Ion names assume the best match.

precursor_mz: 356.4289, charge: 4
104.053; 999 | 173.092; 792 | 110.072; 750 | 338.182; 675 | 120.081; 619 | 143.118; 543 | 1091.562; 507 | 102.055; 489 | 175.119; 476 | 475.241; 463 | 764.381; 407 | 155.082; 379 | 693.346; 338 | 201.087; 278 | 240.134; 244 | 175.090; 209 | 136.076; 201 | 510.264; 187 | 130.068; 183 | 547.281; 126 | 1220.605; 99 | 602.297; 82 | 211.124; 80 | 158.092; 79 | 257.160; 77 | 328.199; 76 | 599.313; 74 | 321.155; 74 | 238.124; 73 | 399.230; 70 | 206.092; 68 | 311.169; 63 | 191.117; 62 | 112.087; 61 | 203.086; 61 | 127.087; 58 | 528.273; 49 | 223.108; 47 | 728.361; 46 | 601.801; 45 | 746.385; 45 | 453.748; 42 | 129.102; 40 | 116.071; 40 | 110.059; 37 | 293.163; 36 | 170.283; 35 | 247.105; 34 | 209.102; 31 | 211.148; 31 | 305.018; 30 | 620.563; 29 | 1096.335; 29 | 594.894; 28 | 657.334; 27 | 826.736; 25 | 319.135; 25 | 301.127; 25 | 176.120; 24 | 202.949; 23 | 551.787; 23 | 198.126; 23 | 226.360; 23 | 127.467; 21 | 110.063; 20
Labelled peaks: imm(M) (104.053), imm(H) (110.072), imm(R-NH3) (112.087), imm(F) (120.081), imm(Y) (136.076), y1-NH3 (158.092), a2 (175.090), y1 (175.119), b2 (203.086), int AH (209.102), y3++ (238.124), int HY (301.127), y2-NH3 (321.155), y2 (338.182), y3 (475.241), y10-H2O++ (601.801), y10-NH3++ (602.297), y5 (693.346), y6 (764.381), y10 (1220.605)
Peptide: MAE(+14.02)ANKAFAHYR (prob. 65%); MAEANK(+14.02)AFAHYR (prob. 25%)
From protein: Small ribosomal subunit protein uS7 (rpsG, P21469)
Residues: 144-155
Species: Bacillus subtilis
Neutral mass: 1421.686 Da

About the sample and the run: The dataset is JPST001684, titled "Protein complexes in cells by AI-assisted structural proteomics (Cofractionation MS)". Source species: Bacillus subtilis subsp. subtilis str. 168. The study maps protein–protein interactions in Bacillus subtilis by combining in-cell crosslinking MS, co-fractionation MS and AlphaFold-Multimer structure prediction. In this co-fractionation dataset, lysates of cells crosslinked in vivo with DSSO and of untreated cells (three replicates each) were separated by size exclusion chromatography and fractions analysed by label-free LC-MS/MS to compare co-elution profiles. Experimental condition: strain: 168. enzyme=trypsin. The data come from Q Exactive.